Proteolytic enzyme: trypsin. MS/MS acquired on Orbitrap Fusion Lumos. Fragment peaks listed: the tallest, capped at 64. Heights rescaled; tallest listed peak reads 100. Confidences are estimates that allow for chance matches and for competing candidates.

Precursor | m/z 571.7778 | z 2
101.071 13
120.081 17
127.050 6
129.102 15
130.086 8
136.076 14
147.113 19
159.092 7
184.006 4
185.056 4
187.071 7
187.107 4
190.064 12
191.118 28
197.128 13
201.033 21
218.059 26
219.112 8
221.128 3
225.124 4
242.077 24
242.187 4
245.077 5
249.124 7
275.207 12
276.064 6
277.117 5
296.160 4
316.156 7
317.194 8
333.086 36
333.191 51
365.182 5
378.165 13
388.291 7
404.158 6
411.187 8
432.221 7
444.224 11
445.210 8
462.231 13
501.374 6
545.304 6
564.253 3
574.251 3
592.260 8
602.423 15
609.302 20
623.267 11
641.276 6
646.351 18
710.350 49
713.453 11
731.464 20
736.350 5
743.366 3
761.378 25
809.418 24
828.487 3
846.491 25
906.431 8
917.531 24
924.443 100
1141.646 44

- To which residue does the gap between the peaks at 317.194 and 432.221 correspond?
  The step is 115.027; aspartate (D) has residue mass 115.027 and matches it.

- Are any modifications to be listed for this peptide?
  No.

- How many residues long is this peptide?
  10 residues in total.

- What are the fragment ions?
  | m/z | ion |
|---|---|
| 924.443 | y8 |
| 191.118 | a2 |
| 761.378 | y7 |
| 646.351 | y6 |
| 120.081 | immonium F |
| 136.076 | immonium Y |
| 219.112 | b2 |
| 906.431 | y8-H2O |
| 317.194 | y3 |
| 432.221 | y4 |
| 545.304 | y5 |
| 743.366 | y7-H2O |

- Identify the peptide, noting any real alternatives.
  AFYDTLDAAR, 0.99
Another precursor seems to contribute: GC(cam)DVTFEWK/2 at m/z 571.25, with y1 147.113, b2 218.059, b3 333.086, y2 333.191, y3 462.231, y4 609.302, y5 710.350, y6 809.418